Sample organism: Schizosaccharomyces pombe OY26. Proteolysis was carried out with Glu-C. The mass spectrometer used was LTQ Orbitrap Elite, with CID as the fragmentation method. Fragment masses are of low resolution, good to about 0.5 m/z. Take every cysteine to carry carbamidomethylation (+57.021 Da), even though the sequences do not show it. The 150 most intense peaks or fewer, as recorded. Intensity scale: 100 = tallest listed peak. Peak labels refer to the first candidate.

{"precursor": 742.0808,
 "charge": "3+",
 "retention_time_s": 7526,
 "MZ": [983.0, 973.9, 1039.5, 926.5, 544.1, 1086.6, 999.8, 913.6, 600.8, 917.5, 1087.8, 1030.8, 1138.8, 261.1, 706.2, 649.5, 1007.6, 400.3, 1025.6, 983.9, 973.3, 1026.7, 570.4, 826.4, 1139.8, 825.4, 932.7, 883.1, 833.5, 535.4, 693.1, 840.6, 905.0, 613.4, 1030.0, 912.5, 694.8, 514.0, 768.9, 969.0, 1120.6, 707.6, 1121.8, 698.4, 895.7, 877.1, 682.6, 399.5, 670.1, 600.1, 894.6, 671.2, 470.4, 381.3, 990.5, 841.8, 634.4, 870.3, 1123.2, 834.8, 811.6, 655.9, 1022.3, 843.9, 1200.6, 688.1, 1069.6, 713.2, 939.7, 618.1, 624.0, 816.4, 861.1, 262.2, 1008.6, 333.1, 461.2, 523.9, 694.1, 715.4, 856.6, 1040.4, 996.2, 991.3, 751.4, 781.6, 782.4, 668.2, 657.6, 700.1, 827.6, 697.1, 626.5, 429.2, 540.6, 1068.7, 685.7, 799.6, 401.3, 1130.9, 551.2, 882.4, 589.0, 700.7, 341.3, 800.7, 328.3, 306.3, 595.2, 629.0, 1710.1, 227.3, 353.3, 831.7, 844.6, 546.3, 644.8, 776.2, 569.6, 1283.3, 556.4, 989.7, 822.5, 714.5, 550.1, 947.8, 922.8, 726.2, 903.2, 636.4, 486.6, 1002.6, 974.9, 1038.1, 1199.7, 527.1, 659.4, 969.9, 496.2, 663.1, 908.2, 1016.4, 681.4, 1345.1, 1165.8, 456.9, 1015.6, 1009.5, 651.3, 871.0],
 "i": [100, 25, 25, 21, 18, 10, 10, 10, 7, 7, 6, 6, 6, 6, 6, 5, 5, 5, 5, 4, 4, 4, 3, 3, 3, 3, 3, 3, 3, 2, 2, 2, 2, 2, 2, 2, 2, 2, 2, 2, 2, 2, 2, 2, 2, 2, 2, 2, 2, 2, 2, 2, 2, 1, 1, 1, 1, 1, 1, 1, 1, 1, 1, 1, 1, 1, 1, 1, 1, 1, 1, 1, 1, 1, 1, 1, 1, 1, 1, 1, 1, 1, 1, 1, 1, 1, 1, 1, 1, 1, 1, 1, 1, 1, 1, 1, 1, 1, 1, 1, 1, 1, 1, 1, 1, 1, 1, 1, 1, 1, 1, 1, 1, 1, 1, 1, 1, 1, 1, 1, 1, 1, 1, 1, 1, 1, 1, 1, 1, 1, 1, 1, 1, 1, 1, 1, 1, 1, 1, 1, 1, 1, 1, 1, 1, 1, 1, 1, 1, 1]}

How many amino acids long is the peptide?
Residues: 21.

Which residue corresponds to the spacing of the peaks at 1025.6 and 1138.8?
Gap: 113.2 | Match: leucine or isoleucine (L/I) | Residue mass: 113.1

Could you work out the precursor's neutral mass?
Computed: 2223.221 Da. Method: (m/z − 1.00728) × 3.

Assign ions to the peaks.
y2: 261.1
y7: 833.5
y8: 932.7
y10: 1086.6
y10(2+): 544.1
y11(2+): 600.8
y17(2+): 913.6
y19(2+): 999.8
b10: 1025.6
b11: 1138.8
b16(2+): 825.4
b18(2+): 926.5
b19(2+): 983.0
b20(2+): 1039.5
b10-18: 1007.6
b19-18(2+) or b19-17(2+): 973.9
b10-18 13C: 1008.6
b10 13C: 1026.7
b11 13C: 1139.8

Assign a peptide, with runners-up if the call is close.
IITAPLDGMILPGVTRDSILE
Conf.: 99%

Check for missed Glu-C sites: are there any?
No missed cleavages.

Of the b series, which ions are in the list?
b10, b11, b16, b18, b19 and b20.

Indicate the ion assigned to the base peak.
Peak m/z 983.0 -> b19(2+): the first 19 residues (IITAPLDGMILPGVTRDSI), charge 2+.

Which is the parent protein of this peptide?
Branched-chain-amino-acid aminotransferase, mitochondrial (eca39, O14370), residues 310 to 330.